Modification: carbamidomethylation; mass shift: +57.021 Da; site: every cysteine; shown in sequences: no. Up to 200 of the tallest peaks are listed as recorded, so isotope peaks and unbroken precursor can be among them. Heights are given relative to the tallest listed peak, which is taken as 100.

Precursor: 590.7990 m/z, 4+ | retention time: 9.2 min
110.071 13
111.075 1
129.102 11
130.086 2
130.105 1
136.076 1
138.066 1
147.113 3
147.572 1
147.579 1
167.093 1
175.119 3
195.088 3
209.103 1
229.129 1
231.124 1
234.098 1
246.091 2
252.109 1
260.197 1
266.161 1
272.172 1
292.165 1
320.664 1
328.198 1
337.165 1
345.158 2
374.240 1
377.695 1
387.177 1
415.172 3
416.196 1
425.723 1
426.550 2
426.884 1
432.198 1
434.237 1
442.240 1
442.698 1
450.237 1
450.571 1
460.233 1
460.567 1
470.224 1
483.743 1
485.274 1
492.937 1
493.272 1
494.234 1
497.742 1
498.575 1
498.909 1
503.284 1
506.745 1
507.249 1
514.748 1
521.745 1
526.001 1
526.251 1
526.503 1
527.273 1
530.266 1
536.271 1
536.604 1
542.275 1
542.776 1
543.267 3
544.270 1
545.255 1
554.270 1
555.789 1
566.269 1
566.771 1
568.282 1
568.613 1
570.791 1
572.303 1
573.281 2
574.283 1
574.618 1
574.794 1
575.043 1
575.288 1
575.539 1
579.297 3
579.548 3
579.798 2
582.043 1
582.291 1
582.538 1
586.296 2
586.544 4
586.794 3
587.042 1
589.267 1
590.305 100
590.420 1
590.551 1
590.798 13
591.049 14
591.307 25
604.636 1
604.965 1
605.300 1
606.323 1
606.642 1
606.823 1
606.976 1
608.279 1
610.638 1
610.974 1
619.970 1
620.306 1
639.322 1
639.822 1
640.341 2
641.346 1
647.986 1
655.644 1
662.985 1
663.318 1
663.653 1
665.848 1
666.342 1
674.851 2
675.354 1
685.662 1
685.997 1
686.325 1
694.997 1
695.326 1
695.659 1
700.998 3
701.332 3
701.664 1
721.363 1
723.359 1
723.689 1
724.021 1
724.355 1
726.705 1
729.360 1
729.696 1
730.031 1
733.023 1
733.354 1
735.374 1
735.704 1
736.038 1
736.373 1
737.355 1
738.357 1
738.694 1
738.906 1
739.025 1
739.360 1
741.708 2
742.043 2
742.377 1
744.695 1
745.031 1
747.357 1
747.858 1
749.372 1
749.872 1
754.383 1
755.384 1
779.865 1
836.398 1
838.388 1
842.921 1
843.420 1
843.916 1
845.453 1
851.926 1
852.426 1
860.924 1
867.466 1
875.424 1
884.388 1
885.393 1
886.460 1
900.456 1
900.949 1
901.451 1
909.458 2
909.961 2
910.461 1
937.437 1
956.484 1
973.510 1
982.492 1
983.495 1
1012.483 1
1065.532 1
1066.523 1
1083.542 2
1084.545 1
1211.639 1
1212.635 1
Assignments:
591.049	p++++ 13C
110.071	immonium H
590.798	p++++
129.102	y1-H2O
586.544	p-NH3++++
195.088	b2
586.794	p-NH3++++ 13C
147.113	y1
701.332	b18+++ 13C
543.267	b5
415.172	b4
700.998	b18+++
741.708	y19+++
909.458	y15++
586.296	p-H2O++++
742.043	y19+++ 13C
130.086	y1-NH3
640.341	y5
1083.542	y9
909.961	y15++ 13C
674.851	y11++
426.550	b11+++
387.177	a4
754.383	y6
566.269	b10-H2O++
503.284	y4
982.492	y8
973.510	y16++
434.237	y7++
675.354	y11++ 13C
884.388	b8
506.745	b9++
606.323	y10++
662.985	b17+++
663.318	b17+++ 13C
867.466	y7
739.025	b19+++ 13C
252.109	b3
701.664	b18+++ 13C2
374.240	y3
738.694	b19+++
606.976	y15+++ 13C
320.664	b6++
620.306	b16+++ 13C
619.970	b16+++
742.377	y19+++ 13C2
587.042	p-NH3++++ 13C2
498.575	b13+++
1084.545	y9 13C
738.906	y12++
266.161	int KH
606.642	y15+++
747.357	b13++
450.237	y11+++
260.197	y2
426.884	b11+++ 13C
900.949	y15-NH3++
542.275	y9++
136.076	immonium Y
1012.483	b9
639.322	b11++
860.924	b15++
536.271	b14+++
566.771	b10-H2O++ 13C
666.342	y11-NH3++
167.093	a2
755.384	y6 13C
536.604	b14+++ 13C
735.374	int PT[+27.9949]DKHK
442.698	b8++
470.224	int KPT[+27.9949]D
606.823	y10++ 13C
1211.639	y10
492.937	y12+++
747.858	b13++ 13C
497.742	b9-H2O++
739.360	b19+++ 13C2
234.098	b3-H2O
292.165	int YK
885.393	b8 13C
1065.532	y9-H2O
665.848	y11-H2O++
111.075	immonium H 13C
641.346	y5 13C
544.270	b5 13C
498.909	b13+++ 13C
983.495	y8 13C
639.822	b11++ 13C
460.233	b12+++
377.695	y6++
493.272	y12+++ 13C
910.461	y15++ 13C2
485.274	y4-H2O
130.105	y1-H2O 13C
901.451	y15-NH3++ 13C
1212.635	y10 13C
425.723	y7-NH3++
900.456	y15-H2O++
737.355	y6-NH3
507.249	b9++ 13C
663.653	b17+++ 13C2
450.571	y11+++ 13C
738.357	y6-NH3 13C
460.567	b12+++ 13C
542.776	y9++ 13C
494.234	int LNHE
Match: HGGYKPT[+27.9949]DKHKTDLNHENLK, probability 0.80

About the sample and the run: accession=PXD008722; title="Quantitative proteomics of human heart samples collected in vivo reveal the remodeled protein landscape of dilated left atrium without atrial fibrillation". Origin (species): Homo sapiens. Recorded for this sample: material: right atrium biopsy; clinical group: mitral valve regurgitation; fraction: 1. Enzyme used for proteolysis: trypsin. Peptides were fragmented with HCD and the spectra were recorded on Q Exactive.